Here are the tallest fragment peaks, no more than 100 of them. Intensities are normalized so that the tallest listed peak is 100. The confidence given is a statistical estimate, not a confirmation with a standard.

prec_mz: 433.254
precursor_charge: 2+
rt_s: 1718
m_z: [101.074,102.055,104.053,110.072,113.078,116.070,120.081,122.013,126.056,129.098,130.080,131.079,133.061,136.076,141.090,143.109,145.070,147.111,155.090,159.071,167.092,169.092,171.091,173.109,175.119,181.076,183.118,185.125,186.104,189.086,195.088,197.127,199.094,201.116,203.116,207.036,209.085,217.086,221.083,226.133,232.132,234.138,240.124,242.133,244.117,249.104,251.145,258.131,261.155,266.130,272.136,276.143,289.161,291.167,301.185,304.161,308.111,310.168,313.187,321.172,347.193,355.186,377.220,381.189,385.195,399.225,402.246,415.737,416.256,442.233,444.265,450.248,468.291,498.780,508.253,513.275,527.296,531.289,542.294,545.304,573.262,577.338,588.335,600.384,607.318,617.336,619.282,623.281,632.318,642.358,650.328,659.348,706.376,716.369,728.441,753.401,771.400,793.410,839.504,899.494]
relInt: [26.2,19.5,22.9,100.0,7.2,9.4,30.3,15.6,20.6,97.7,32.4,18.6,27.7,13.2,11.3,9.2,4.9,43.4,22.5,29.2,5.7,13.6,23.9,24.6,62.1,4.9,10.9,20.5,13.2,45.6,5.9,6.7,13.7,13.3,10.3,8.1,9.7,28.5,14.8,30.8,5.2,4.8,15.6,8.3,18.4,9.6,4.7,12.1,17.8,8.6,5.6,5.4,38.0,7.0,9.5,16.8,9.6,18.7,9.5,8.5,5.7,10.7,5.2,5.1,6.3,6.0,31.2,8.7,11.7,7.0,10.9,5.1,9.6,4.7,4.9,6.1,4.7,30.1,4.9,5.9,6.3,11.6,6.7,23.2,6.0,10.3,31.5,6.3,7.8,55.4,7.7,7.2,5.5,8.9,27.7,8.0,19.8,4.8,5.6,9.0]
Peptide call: HQALQLR, probability 0.90
Elemental formula: C37H64N14O10
Theoretical neutral mass: 864.4930 Da
Explained intensity: 15%
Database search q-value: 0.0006
From protein: Pre-rRNA-processing protein TSR1 homolog (SMG6, A0A8V1ANL1)
Order not fixed by the main ion series: A3-L4, Q5-L6
Explained peaks: 110.072 imm. H, 175.119 y1, 266.130 b2, 416.256 y3, 450.248 b4, 600.384 y5, 728.441 y6
Looks chimeric with: SESPKEPEQLR [z=3] - 545.304 y4, 642.358 y5, 771.400 y6, 899.494 y7

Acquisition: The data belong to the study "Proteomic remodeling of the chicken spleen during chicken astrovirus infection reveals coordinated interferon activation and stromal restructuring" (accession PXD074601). Material from Gallus gallus was analysed. Digestion: trypsin. These spectra were measured on Q Exactive.